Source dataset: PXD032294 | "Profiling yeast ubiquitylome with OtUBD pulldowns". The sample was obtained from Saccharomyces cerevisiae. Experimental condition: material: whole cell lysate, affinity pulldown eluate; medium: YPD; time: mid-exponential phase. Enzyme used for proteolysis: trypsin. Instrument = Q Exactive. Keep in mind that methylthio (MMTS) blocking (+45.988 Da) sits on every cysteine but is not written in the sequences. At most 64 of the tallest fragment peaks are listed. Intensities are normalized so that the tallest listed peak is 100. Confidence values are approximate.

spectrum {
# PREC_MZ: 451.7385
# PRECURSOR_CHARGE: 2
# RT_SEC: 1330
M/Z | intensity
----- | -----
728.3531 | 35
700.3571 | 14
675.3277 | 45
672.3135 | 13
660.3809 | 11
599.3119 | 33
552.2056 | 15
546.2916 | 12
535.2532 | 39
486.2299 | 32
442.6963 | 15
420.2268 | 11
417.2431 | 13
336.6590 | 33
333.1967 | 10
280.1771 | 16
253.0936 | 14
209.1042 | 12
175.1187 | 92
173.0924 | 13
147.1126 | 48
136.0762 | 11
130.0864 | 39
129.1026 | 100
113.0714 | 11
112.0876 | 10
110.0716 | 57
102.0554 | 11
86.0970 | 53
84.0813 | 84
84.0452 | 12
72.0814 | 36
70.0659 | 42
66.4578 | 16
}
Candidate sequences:
#1 AREELER	confident
Modified residues: none; Calculated mass: 901.4617 Da; Precursor mass error: +0.8 ppm; Backbone bonds with an ion: 5 of 6; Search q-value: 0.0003; Protein's organism: Saccharomyces cerevisiae; Residues whose order the peaks leave open: A1-R2
Interpreted peaks: {"175.1187": "y1", "417.2431": "y3", "546.2916": "y4", "675.3277": "y5", "486.2299": "b4", "599.3119": "b5", "728.3531": "b6", "700.3571": "a6", "84.0452": "Imm-E-H2O", "86.0970": "Imm-L/I", "102.0554": "Imm-E", "112.0876": "Imm-R-NH3"}